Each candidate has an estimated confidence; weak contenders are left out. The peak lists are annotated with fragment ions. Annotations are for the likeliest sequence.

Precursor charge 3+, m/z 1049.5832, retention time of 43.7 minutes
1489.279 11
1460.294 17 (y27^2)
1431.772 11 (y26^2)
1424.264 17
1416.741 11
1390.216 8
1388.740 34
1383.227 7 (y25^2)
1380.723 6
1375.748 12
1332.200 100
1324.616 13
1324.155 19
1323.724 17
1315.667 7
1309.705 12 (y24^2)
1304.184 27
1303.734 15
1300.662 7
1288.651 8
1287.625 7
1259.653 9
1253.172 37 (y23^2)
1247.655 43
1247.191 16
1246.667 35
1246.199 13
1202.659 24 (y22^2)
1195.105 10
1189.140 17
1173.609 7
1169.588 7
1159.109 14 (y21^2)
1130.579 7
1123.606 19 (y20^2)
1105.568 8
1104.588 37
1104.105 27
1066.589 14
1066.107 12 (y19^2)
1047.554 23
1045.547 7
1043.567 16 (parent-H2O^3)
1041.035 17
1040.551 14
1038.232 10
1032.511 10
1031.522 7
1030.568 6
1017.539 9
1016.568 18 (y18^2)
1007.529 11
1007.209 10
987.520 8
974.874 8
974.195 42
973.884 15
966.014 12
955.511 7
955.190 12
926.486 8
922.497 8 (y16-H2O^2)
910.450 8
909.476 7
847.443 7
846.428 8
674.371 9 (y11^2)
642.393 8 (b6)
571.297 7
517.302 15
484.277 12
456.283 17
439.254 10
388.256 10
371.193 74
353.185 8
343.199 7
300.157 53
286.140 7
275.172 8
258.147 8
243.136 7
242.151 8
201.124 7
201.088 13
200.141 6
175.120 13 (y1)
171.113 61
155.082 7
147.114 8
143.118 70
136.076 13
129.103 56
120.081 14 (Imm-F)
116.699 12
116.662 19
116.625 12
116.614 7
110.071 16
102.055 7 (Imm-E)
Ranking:
1. KVGPFLTSADVVAITKGDIISQAEREVFR (0.90)
Chemical formula: C141H232N38O43
Bonds covered: 12 of 28
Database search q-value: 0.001
Source protein: ATP binding putative nickel incorporation protein (MMP0271, Q6M0J9)
Location: 121-149
Order not shown by the fragments: K1-V2, V12-D18, I19-F28
Probable co-eluting peptide: GIEALGDNGILYLAFSHKPVEEYIELQK [z=3] - 147.114 [y1], 171.113 [b2], 275.172 [y2], 300.157 [b3], 371.193 [b4], 388.256 [y3], 484.277 [b5], 1247.655 [y10], 1375.748 [y11]

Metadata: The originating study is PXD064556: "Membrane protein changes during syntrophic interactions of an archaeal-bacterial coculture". Species listed for the study: Nitratidesulfovibrio vulgaris str. Hildenborough and Methanococcus maripaludis S2. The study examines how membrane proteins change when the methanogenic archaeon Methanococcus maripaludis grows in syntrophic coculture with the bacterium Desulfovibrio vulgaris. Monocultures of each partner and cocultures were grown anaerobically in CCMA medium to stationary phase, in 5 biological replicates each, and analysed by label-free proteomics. Sample conditions: treatment: monoculture; material: whole cells; medium: CCMA medium, anaerobic, 37 °C; time: stationary phase. Protease used: trypsin. Instrument: Orbitrap Exploris 480; fragmentation: HCD.